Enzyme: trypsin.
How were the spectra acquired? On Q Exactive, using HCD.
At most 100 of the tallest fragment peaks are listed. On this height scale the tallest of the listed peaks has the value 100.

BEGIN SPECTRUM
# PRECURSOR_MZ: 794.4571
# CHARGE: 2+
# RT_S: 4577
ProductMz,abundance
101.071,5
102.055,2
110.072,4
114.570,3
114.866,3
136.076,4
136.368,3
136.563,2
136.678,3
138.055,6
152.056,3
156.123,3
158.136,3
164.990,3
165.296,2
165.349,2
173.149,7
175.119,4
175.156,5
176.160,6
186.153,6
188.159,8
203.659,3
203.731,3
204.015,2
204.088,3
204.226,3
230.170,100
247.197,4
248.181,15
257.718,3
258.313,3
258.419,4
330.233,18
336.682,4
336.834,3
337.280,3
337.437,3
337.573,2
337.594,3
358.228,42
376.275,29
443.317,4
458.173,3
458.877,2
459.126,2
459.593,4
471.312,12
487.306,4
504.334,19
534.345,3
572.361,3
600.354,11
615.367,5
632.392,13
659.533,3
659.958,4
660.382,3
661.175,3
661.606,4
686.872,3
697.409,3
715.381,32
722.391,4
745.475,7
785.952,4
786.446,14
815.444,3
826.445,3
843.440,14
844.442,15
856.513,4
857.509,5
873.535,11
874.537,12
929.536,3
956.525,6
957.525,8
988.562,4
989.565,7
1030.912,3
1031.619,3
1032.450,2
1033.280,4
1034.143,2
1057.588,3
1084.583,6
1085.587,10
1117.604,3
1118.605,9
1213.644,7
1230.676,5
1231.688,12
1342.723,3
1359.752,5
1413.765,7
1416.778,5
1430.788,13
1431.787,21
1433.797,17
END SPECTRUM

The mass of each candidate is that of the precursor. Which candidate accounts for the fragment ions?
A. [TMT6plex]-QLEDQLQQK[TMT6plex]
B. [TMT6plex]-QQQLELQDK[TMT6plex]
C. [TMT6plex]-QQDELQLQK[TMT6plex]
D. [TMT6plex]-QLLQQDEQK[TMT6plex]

The answer is A.

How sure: 0.99
What each peak is: 101.071: imm. Q, 102.055: imm. E, 230.170: tag ion, 330.233: a1, 358.228: b1, 376.275: y1, 443.317: a2, 471.312: b2, 487.306: y2-NH3, 504.334: y2, 572.361: a3, 600.354: b3, 615.367: y3-NH3, 632.392: y3, 715.381: b4, 745.475: y4, 785.952: p-NH3++, 815.444: a5, 843.440: b5, 856.513: y5-NH3, 873.535: y5, 874.537: y5 13C, 956.525: b6, 988.562: y6, 1084.583: b7, 1117.604: y7